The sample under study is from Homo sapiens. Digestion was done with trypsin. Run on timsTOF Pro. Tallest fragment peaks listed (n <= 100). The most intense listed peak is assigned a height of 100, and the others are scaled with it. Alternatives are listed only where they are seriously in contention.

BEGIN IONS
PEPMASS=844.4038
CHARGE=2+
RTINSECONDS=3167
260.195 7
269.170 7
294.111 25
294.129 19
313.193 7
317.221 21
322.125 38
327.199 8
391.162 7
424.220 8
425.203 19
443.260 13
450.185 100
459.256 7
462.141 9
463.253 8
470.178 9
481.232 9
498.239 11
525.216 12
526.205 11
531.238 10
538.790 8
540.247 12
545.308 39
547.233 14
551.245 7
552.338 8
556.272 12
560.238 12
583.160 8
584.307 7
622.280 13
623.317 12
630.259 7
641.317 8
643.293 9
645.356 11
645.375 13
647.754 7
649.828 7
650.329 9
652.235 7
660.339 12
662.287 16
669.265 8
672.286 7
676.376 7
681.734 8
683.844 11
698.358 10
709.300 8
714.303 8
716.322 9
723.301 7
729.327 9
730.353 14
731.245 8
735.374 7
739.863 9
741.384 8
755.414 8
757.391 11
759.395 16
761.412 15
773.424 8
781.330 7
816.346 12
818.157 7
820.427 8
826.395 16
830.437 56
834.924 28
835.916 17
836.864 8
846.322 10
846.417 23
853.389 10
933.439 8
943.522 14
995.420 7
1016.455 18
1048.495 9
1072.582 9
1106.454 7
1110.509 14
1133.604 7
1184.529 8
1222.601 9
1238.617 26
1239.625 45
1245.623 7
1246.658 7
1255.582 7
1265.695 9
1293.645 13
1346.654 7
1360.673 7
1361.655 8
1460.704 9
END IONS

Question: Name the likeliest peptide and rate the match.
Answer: C(pam)FQPPIHQSLATTC(pam), firm

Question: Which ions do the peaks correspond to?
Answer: y2 294.111 | a2 294.129 | b2 322.125 | b3 450.185 | b4 547.233 | PIHQSL internal 676.376 | y12++ 683.844 | b13-NH3++ 739.863 | y13++ 757.391 | b10 1222.601 | y11 1238.617 | b11 1293.645
Another precursor seems to contribute: QVVDC(pam)QLADVNNIGK (2+, m/z 843.93): y3 317.221 | y5 545.308 | y7 759.395 | y8 830.437 | y9 943.522 | y11 1245.623